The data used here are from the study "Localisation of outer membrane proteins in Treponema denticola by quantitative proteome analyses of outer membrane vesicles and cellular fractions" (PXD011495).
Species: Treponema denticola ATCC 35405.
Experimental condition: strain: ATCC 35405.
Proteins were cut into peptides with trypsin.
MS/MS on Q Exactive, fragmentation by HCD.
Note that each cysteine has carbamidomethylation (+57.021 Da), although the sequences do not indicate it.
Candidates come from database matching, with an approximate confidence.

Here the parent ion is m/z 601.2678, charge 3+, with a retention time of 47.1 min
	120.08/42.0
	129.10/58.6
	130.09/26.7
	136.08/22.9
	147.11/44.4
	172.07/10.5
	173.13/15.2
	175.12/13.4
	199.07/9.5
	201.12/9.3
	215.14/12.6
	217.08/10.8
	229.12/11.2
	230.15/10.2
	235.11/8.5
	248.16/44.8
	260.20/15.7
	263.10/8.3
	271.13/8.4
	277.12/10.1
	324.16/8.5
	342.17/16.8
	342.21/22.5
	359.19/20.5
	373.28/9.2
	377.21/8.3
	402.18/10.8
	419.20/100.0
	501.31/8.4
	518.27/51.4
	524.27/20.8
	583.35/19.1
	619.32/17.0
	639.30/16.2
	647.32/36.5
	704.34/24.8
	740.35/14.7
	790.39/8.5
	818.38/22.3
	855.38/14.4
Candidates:
1. RFDVEGNEDTDFETK 99%
Modified residues: none; Precursor error: +0.7 ppm; Bonds covered: 12 of 14; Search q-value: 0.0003; From protein: Lipoprotein (TDE_2104, Q73KW3); Position in protein: 194-208; Species: Treponema denticola; Observed mass: 1800.782 Da; Order taken from the database: R1-D3
Peak labels:
- 120.08: immonium F
- 129.10: y1-H2O
- 130.09: y1-NH3
- 147.11: y1
- 172.07: internal GN
- 199.07: internal DT-H2O
- 201.12: internal VE-CO
- 217.08: internal DT
- 229.12: internal VE
- 230.15: y2-H2O
- 235.11: internal FD-CO
- 248.16: y2
- 263.10: internal FD
- 277.12: internal FE
- 359.19: y3-H2O
- 377.21: y3
- 402.18: b3-NH3
- 419.20: b3
- 518.27: b4
- 524.27: y4
- 619.32: a5
- 639.30: y5
- 647.32: b5
- 704.34: b6
- 740.35: y6
- 790.39: a7
- 818.38: b7
- 855.38: y7